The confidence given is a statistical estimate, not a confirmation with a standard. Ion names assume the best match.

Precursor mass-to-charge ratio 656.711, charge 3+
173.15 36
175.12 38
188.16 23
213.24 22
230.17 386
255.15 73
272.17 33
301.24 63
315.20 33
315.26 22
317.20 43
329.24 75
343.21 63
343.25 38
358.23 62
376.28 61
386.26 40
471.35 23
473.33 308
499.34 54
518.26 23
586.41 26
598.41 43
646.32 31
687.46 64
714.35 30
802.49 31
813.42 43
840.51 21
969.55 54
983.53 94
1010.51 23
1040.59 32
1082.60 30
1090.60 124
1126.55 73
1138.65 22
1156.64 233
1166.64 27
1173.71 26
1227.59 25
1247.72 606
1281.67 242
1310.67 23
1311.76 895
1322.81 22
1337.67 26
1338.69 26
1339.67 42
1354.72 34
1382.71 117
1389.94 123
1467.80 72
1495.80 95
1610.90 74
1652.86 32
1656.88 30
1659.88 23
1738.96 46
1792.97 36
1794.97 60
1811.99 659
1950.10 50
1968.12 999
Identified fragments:
| m/z | ion |
|---|---|
| 376.28 | y1 |
| 473.33 | y2 |
| 586.41 | y3 |
| 687.46 | y4 |
| 802.49 | y5 |
| 1322.81 | y7 |
| 1610.90 | y9 |
| 358.23 | b1 |
| 518.26 | b2 |
| 646.32 | b3 |
| 1166.64 | b5 |
| 1281.67 | b6 |
| 1382.71 | b7 |
| 1495.80 | b8 |
| 1138.65 | a5 |
| 1354.72 | a7 |
| 1467.80 | a8 |
| 1968.12 | precursor |
| 230.17 | tag ion |
Assignment: [TMT6plex]-QC[Carbamidomethyl]QYK[TMT6plex]DTLPK[TMT6plex] (high, 99%)
Modifications: a TMT 6/10/11-plex tag on the N-terminus, carbamidomethylation on C2, a TMT 6/10/11-plex tag on K5 and a TMT 6/10/11-plex tag on K10 | Chemical formula: C79[13C]12H149N18[15N]3O24S | Calculated mass: 1967.1119 Da | Intensity explained: 39% | Protein: Programmed cell death 6-interacting protein (PDCD6IP, Q8WUM4) | Location: 230-239 | Measured neutral mass: 1967.111 Da | Order not fixed by the main ion series: Y4-K5

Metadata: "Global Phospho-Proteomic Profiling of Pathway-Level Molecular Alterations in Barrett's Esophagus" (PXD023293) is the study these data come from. Sample: Homo sapiens. Recorded for this sample: material: esophageal biopsy; multiplexed: Barrett's esophagus, paired adjacent normal and non-Barrett's control biopsies. The enzyme used for digestion was trypsin. The instrument used was Q Exactive HF-X. Note that fragments of known charge are reported as if singly charged.